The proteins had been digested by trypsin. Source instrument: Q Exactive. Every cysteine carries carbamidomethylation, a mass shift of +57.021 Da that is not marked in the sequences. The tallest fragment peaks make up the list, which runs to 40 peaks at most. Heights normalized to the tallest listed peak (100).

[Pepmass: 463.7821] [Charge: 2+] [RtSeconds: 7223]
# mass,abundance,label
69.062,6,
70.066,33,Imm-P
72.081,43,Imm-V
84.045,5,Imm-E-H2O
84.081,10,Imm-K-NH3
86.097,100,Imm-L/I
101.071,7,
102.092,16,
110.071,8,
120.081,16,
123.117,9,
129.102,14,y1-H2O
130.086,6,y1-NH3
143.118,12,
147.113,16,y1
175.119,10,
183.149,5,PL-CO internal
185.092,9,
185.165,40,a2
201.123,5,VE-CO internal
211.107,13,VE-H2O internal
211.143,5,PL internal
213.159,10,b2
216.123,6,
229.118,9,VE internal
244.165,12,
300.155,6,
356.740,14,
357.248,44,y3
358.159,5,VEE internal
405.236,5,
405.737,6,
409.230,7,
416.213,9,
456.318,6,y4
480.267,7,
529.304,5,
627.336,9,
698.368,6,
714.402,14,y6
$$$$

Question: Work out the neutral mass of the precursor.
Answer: Neutral mass = 2 × (m/z − 1.00728) = 925.550 Da.

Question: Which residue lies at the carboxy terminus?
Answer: Lysine, K.

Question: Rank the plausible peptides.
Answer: IVEEVPLK
Certainty: 95%